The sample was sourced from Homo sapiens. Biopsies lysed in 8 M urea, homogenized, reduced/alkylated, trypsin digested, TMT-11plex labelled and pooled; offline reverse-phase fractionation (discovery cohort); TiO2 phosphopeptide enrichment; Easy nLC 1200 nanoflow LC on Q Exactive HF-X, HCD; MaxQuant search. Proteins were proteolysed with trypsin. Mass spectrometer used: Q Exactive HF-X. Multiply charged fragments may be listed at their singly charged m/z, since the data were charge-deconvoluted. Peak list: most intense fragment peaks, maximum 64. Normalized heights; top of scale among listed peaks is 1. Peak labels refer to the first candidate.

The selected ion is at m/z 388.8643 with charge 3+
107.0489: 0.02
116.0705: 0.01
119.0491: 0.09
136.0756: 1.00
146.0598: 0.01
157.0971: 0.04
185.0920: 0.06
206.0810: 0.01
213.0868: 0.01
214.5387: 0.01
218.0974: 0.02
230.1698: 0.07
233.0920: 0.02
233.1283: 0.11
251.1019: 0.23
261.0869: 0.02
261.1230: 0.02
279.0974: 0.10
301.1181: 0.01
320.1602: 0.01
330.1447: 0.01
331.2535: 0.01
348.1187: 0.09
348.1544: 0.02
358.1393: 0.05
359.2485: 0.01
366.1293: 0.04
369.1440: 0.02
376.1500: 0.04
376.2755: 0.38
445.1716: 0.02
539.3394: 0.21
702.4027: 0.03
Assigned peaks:
376.2755  y1
539.3394  y2
702.4027  y3
279.0974  b2
366.1293  b3
359.2485  y1-NH3
261.0869  b2-H2O
348.1187  b3-H2O
445.1716  b4-H2O
251.1019  a2
157.0971  int(SP-CO)
185.0920  int(SP)
233.1283  int(PY-CO)
261.1230  int(PY)
330.1447  int(YSP-H2O)
348.1544  int(YSP)
136.0756  Y immonium
230.1698  tag ion
Rank 1: DYSPYYK[TMT6plex], high
Modified residues: a TMT 6/10/11-plex tag on K7; Molecular formula: C53[13C]4H78N9[15N]O16; Monoisotopic mass: 1163.5702 Da; Error: +0.8 ppm; Matched intensity: 87%; From protein: Keratin, type I cytoskeletal 13 (KRT13, P13646); Residues: 151-157; Protein's organism: Homo sapiens